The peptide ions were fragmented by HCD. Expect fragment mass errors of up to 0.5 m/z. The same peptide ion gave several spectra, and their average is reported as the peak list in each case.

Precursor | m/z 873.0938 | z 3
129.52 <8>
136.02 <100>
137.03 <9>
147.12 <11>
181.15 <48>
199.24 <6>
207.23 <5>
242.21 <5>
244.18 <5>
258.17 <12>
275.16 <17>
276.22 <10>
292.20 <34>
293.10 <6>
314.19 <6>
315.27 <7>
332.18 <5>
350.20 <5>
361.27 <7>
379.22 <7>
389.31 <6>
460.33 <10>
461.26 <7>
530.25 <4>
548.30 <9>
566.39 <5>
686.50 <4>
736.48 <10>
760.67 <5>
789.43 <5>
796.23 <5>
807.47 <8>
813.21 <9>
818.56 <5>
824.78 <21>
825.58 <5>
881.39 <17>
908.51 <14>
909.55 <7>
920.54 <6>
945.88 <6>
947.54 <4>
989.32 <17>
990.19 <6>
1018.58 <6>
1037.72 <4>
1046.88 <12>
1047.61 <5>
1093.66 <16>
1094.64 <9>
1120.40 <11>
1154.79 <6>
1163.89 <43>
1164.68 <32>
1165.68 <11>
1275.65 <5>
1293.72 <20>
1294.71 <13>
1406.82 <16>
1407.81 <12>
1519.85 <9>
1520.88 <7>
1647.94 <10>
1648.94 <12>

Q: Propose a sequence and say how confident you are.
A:
1. YQSFDSEIGALIEAGKGDFEALEK, almost certain, 99%

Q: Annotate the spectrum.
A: 136.02 immonium Y, 147.12 y1, 258.17 y2-H2O, 275.16 b2-NH3, 276.22 y2, 292.20 b2, 361.27 b3-H2O, 379.22 b3, 389.31 y3, 460.33 y4, 736.48 y6, 760.67 y14++, 796.23 y15++, 824.78 y16++, 881.39 y17++, 908.51 y8, 909.55 y8 M+1, 989.32 y19++, 1018.58 y9-H2O, 1037.72 y20-H2O++, 1046.88 y20++, 1093.66 y10, 1094.64 y10 M+1, 1120.40 y21++, 1154.79 y22-H2O++, 1163.89 y22++, 1164.68 y11, 1165.68 y11 M+1, 1275.65 y12-H2O, 1293.72 y12, 1294.71 y12 M+1, 1406.82 y13, 1407.81 y13 M+1, 1519.85 y14, 1520.88 y14 M+1, 1647.94 y16, 1648.94 y16 M+1

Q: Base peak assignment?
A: It is immonium Y at m/z 136.02: the immonium ion of tyrosine.

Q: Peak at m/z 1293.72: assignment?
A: That peak, m/z 1293.72, is y12: the last 12 residues (EAGKGDFEALEK), charge 1+.